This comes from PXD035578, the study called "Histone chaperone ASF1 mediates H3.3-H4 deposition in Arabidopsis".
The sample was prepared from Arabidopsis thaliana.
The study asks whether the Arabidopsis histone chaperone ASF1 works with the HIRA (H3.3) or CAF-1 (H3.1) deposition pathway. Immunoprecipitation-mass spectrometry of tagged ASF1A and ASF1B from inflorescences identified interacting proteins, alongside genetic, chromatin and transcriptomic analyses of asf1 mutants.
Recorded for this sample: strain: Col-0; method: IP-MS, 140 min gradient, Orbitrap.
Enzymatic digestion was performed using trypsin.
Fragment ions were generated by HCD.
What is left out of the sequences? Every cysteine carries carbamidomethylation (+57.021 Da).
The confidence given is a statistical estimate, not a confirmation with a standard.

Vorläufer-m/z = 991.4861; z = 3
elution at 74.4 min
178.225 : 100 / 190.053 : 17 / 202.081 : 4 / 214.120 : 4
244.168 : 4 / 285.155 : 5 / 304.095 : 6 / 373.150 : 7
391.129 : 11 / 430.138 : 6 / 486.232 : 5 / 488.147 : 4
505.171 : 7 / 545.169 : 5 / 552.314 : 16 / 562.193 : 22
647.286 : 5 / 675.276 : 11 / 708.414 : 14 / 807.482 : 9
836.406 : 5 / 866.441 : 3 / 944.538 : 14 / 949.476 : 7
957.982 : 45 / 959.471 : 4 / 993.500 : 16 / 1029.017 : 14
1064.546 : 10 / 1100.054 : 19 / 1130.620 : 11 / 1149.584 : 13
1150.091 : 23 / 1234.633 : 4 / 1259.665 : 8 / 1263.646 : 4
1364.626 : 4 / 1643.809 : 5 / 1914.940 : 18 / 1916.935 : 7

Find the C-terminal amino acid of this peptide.
Lysine (K)

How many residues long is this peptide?
Peptide length = 30 residues.

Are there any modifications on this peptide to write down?
Yes: acetylation on the N-terminus and oxidation on M1.

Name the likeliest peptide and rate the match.
[+42.0106]-M[+15.9949]NSGGGIVAAAAPSSGGGNVEWHVRPPNPK, firm

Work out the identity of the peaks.
244.168 (y2); 552.314 (y5); 708.414 (y6); 807.482 (y7); 944.538 (y8); 1130.620 (y9); 1259.665 (y10); 1914.940 (y18); 957.982 (y18++); 993.500 (y19++); 1029.017 (y20++); 1064.546 (y21++); 1100.054 (y22++); 1149.584 (y23++); 1234.633 (y25++); 190.053 (b1); 304.095 (b2); 391.129 (b3); 505.171 (b5); 562.193 (b6); 675.276 (b7); 949.476 (y18-NH3++); 430.138 (b4-H2O); 488.147 (b5-NH3); 545.169 (b6-NH3); 202.081 (int(NS)); 214.120 (int(NV)); 285.155 (int(GGGI)); 1150.091 (y23++ isotope)